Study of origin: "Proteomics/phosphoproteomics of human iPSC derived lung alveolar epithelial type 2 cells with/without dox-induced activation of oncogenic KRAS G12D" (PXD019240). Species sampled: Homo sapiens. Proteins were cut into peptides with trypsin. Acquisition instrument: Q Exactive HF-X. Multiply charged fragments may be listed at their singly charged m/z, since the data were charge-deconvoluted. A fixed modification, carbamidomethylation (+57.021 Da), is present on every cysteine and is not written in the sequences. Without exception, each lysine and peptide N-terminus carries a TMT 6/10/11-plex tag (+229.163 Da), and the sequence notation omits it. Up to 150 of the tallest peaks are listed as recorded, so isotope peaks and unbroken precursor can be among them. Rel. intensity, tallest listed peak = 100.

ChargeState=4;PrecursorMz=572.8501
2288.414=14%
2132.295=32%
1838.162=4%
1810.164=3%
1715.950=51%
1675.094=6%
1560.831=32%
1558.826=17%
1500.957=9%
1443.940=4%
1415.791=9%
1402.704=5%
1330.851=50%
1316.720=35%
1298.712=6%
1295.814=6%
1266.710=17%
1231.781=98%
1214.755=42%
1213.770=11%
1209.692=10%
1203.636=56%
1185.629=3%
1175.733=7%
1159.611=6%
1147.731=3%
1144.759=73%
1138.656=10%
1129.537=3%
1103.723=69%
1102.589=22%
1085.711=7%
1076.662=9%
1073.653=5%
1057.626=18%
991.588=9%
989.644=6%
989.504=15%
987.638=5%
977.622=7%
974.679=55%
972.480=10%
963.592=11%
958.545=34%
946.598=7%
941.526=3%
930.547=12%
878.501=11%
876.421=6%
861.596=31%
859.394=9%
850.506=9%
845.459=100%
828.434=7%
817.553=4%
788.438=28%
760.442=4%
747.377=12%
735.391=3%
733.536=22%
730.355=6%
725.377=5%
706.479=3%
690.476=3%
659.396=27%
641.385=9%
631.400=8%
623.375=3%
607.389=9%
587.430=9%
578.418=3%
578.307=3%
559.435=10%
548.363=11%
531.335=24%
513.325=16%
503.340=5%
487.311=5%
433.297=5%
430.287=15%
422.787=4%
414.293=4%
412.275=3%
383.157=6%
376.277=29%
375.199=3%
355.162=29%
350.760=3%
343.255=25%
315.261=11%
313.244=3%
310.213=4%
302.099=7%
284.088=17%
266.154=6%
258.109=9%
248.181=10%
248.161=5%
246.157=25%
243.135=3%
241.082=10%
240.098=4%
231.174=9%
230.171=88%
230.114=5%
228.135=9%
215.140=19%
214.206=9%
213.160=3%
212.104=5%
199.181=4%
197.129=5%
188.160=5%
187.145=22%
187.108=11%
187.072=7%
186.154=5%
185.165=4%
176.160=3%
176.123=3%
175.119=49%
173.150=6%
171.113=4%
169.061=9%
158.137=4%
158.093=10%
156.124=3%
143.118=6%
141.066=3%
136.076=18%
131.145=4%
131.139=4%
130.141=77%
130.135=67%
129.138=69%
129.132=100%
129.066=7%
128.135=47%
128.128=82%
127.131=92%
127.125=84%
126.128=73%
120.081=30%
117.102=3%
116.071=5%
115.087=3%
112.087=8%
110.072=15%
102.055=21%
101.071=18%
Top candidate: LSTQEGLVQELQKK [near certain]
Precursor neutral mass: 2287.371 Da
Identified fragments: 376.277 is y1, 733.536 is y2, 861.596 is y3, 974.679 is y4, 1103.723 is y5, 1231.781 is y6, 1330.851 is y7, 1443.940 is y8, 1500.957 is y9, 343.255 is b1, 430.287 is b2, 531.335 is b3, 659.396 is b4, 788.438 is b5, 845.459 is b6, 958.545 is b7, 422.787 is y3-NH3++, 1085.711 is y5-H2O, 1213.770 is y6-H2O, 1214.755 is y6-NH3, 607.389 is y6-H2O++, 412.275 is b2-H2O, 513.325 is b3-H2O, 641.385 is b4-H2O, 828.434 is b6-NH3, 941.526 is b7-NH3, 315.261 is a1, 503.340 is a3, 631.400 is a4, 760.442 is a5, 930.547 is a7, 101.071 is Q immonium, 102.055 is E immonium, 230.171 is cleaved tag, 126.128 is tag reporter, 127.125 is tag reporter, 127.131 is tag reporter, 128.128 is tag reporter, 128.135 is tag reporter, 129.132 is tag reporter, 129.138 is tag reporter, 130.135 is tag reporter, 130.141 is tag reporter, 131.139 is tag reporter, 131.145 is tag reporter, 231.174 is cleaved tag isotope